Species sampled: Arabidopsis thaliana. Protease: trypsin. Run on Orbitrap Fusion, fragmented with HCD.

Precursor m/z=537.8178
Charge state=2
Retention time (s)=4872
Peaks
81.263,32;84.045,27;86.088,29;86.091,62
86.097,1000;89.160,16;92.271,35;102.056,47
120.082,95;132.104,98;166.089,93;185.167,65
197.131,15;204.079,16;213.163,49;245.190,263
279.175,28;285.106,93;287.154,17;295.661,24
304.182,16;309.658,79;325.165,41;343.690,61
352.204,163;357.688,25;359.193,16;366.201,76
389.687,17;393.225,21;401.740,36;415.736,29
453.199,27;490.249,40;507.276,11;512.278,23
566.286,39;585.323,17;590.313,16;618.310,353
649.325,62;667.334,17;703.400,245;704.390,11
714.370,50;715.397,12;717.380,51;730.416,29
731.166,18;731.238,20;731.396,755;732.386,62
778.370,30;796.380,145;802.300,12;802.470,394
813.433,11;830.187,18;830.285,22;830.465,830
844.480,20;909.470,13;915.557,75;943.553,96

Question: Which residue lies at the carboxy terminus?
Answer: Residue: leucine or isoleucine (L/I).

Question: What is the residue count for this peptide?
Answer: Residue count: 9.

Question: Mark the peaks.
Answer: imm(L/I) = 86.097, b7 = 830.465, b6 = 731.396, a7 = 802.470, b5 = 618.310, y2 = 245.190, a6 = 703.400, y1 = 132.104, b8 = 943.553, imm(F) = 120.082, b5++ = 309.658, b6++ = 366.201, a8 = 915.557, internal IV-CO = 185.167, b6-NH3 = 714.370, internal IV = 213.163, imm(E) = 102.056, b4 = 490.249, b7++ = 415.736, imm(E-H2O) = 84.045, b6-NH3++ = 357.688, b2-NH3 = 287.154, a5 = 590.313, b2 = 304.182, b7-NH3 = 813.433

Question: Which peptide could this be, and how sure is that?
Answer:
1. FRGEQIVIL: very high

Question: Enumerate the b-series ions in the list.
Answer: b2, b4, b5, b6, b7 and b8.